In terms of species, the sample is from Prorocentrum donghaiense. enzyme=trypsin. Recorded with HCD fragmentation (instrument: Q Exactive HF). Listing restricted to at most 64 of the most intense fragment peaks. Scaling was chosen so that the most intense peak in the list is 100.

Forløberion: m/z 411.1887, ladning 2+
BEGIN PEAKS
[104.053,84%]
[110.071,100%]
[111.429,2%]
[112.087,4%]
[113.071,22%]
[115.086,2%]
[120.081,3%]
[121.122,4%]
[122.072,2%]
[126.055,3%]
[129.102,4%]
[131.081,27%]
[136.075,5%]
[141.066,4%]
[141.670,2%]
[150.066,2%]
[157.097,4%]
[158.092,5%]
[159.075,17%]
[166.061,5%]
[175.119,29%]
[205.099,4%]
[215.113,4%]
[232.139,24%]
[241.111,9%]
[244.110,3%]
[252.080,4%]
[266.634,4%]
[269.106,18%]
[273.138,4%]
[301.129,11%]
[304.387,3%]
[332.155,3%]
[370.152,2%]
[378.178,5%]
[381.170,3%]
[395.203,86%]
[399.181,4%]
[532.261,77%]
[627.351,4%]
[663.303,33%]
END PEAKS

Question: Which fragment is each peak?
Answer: 175.12 y1, 232.14 y2, 395.20 y3, 532.26 y4, 266.63 y4(2+), 663.30 y5, 332.16 y5(2+), 159.08 b2, 158.09 y1-NH3, 215.11 y2-NH3, 378.18 y3-NH3, 141.07 b2-H2O, 131.08 a2, 241.11 int MH-CO, 269.11 int MH, 301.13 int HY, 370.15 int TMH, 104.05 immonium M, 110.07 immonium H, 112.09 immonium R-NH3, 136.08 immonium Y

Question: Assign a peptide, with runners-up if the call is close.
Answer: GTMHYGR
Conf.: 0.98

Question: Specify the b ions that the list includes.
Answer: b2.

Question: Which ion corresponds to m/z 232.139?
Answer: m/z 232.139 is labelled y2, which refers to the last 2 residues (GR), charge 1+.

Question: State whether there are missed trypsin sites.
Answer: Zero missed sites.